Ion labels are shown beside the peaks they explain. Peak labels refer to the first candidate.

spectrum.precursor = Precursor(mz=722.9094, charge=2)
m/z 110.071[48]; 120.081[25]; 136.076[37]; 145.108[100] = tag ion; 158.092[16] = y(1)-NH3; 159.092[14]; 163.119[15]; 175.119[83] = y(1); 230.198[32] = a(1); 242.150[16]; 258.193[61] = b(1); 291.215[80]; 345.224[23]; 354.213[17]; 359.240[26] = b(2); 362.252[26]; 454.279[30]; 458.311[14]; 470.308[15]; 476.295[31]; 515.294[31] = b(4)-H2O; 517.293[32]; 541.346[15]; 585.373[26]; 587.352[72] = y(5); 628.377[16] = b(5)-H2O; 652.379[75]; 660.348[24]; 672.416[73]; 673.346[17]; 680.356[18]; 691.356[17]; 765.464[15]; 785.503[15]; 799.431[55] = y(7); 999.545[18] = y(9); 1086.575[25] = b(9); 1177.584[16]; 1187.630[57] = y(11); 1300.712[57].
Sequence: (itraq4)-LTSSLPDVEALR - 99%
Chemical formula: C60[13C]3H109N16[15N]O21; Monoisotopic mass: 1443.8055 Da; Explained intensity: 43%; Backbone bonds with an ion: 7 of 11; Protein's organism: Mus musculus; Measured neutral mass: 1443.804 Da

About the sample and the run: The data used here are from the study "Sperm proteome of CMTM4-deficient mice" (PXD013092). Sample species: Mus musculus. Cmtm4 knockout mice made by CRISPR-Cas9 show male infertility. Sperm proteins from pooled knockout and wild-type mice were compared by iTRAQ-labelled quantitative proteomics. Conditions of this sample: material: sperm; itraq mix: Cmtm4 knockout and wild type. The peptides come from proteins digested with trypsin. The instrument in this experiment was Q Exactive.